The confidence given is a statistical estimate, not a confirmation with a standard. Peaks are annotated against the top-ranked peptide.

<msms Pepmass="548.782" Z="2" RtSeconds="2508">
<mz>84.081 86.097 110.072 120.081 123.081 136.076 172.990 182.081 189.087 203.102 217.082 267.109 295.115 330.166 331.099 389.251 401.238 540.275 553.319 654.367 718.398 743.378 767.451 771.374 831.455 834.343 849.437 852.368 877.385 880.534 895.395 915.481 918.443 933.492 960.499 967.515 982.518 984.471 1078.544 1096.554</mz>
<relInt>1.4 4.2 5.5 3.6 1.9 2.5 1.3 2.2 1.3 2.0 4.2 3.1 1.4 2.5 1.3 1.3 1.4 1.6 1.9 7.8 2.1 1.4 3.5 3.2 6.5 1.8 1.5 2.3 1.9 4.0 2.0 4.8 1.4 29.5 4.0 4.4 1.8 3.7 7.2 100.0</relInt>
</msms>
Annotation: 86.097 is immonium L/I; 136.076 is immonium Y; 182.081 is y1; 203.102 is a2; 540.275 is p-NH3^2; 718.398 is y6-NH3; 849.437 is y7-NH3; 915.481 is b8; 967.515 is y8; 1096.554 is p
Proposed sequence: ETMGRALRY
Confidence in the match: probable
PTMs: none; Elemental formula: C46H77N15O14S; Calculated mass: 1095.5495 Da; Share of listed intensity explained: 52%; Neutral mass: 1095.549 Da
Probably co-isolated: SELITHQRI, 2+, precursor 548.81. Ions: 217.082 is b2; 330.166 is b3; 553.319 is y4; 654.367 is y5; 767.451 is y6; 880.534 is y7

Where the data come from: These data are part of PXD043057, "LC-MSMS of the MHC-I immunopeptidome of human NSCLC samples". Species sampled: Homo sapiens. Sample details: material: lung tumor tissue; clinical group: non-small cell lung carcinoma; extract: MHC class I immunoprecipitation (W6/32), eluted peptides. Keep in mind that nobody digested this sample with a protease before measuring it. Instrument | orbitrap.